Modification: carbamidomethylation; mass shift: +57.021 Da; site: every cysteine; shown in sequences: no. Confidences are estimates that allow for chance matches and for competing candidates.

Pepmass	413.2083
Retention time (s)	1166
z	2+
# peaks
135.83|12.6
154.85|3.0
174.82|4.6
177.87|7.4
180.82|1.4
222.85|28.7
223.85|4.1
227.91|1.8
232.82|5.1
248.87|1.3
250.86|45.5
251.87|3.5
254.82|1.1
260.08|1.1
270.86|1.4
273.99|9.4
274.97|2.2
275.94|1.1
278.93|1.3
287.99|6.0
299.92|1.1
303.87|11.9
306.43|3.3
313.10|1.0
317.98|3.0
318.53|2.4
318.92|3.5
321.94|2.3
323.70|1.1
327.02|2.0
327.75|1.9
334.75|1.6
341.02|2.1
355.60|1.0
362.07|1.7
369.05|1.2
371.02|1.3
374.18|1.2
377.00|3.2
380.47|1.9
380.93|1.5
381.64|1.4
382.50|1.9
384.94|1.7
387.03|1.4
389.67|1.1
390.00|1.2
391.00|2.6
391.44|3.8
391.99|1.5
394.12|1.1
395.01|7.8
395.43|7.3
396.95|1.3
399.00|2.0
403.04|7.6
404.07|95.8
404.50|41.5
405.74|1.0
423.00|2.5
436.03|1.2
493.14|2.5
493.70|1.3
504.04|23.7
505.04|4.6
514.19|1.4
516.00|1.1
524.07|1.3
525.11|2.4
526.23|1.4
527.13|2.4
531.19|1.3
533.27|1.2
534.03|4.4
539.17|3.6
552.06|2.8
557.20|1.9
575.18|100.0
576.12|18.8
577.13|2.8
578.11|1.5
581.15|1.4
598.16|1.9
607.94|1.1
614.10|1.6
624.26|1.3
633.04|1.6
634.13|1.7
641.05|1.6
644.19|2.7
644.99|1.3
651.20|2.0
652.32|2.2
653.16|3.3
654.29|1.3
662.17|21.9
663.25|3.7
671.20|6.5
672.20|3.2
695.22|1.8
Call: YSATEVR
How sure: confident, 99%
Mods: none; Chemical formula: C35H56N10O13; Calculated monoisotopic mass: 824.4028 Da; Precursor mass error: -0.9 ppm; Intensity explained: 65%; Bonds covered: 5 of 6; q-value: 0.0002; Order not shown by the fragments: V6-R7
Identified fragments: 222.85 -> a2 | 232.82 -> b2-H2O | 250.86 -> b2 | 273.99 -> y2 | 287.99 -> y5²⁺ | 303.87 -> b3-H2O | 321.94 -> b3 | 395.01 -> a4 | 403.04 -> y3 | 404.07 -> precursor-H2O²⁺ | 423.00 -> b4 | 504.04 -> y4 | 505.04 -> y4 isotope | 534.03 -> b5-H2O | 552.06 -> b5 | 575.18 -> y5 | 576.12 -> y5 isotope | 644.19 -> y6-H2O | 662.17 -> y6 | 663.25 -> y6 isotope

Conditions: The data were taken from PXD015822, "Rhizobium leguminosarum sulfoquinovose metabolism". The sample comes from Rhizobium cf. leguminosarum. Proteolysis: trypsin. The measurements used LTQ Orbitrap Elite as the mass spectrometer and CID for fragmentation. Fragment tolerance: 0.5 m/z.